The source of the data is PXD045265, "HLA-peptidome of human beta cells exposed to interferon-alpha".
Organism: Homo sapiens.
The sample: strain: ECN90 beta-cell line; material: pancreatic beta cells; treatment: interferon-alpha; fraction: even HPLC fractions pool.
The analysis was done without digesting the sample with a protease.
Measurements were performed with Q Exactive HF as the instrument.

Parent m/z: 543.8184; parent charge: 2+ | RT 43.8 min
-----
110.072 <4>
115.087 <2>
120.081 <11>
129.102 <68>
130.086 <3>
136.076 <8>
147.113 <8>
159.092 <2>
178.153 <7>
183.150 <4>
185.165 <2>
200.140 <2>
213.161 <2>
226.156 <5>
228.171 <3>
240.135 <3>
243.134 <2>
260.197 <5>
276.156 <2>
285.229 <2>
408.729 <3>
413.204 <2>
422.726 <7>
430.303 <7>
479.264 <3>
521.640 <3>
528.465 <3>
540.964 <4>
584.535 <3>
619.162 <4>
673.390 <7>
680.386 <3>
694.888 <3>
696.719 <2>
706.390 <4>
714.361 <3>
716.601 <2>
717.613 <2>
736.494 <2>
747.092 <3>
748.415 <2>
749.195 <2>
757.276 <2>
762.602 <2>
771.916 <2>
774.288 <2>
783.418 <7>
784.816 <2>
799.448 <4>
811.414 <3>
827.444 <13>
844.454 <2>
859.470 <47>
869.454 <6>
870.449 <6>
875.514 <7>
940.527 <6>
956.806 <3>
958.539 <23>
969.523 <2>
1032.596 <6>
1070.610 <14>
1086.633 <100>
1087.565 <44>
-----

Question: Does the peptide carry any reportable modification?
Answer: Nope.

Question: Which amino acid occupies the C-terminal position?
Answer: That is lysine (K).

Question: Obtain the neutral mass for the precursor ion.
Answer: (m/z − 1.00728) × 2 = 1085.622 Da.

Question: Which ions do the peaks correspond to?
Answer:
129.10 → y1-H2O
130.09 → y1-NH3
147.11 → y1
159.09 → immonium W
228.17 → b2
260.20 → y2
430.30 → y4
673.39 → y6
714.36 → b6
799.45 → a7
827.44 → b7
859.47 → y7
940.53 → b8
958.54 → y8
1086.63 → p

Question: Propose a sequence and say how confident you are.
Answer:
- KVWQDGILK	confident, 99%

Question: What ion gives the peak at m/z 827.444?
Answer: It is b7 at m/z 827.444: the first 7 residues (KVWQDGI), charge 1+.

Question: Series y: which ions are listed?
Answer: y1, y2, y4, y6, y7 and y8.